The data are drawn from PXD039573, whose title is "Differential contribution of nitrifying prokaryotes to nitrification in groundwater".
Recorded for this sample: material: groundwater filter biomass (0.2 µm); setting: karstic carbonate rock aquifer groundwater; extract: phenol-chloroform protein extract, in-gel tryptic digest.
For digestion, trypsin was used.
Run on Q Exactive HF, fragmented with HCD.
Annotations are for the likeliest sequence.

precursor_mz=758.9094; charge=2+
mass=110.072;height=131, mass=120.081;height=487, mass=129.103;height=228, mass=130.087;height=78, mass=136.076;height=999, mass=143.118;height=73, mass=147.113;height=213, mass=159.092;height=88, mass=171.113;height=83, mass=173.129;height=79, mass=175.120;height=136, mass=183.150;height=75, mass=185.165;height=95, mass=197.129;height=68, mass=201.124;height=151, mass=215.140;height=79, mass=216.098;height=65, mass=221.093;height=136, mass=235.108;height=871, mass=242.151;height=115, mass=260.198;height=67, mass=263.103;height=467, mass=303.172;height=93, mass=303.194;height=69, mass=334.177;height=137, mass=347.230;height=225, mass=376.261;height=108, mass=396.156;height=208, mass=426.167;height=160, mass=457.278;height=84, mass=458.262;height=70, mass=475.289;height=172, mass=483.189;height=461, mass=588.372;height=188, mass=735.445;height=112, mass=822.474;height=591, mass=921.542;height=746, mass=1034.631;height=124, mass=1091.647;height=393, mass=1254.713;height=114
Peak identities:
147.113  y1 +K
260.198  y2 +L
347.230  y3 +S
475.289  y4 +Q
588.372  y5 +L
735.445  y6 +F
822.474  y7 +S
921.542  y8 +V
1034.631  y9 +I
1091.647  y10 +G
1254.713  y11 +Y
263.103  b2 +DF
426.167  b3 +Y
483.189  b4 +G
129.103  y1-H2O
130.087  y1-NH3
457.278  y4-H2O
458.262  y4-NH3
235.108  a2
143.118  internal-GI-CO
171.113  internal-GI
173.129  internal-SL-CO
201.124  internal-SL
216.098  internal-QS
221.093  internal-YG
242.151  internal-LQ
334.177  internal-YGI
120.081  immonium F
136.076  immonium Y
Peptide call: DFYGIVSFLQSLK, probability 99%
Molecular formula: C73H109N15O20
Share of listed intensity explained: 87%
Backbone bonds with an ion: 11 of 12
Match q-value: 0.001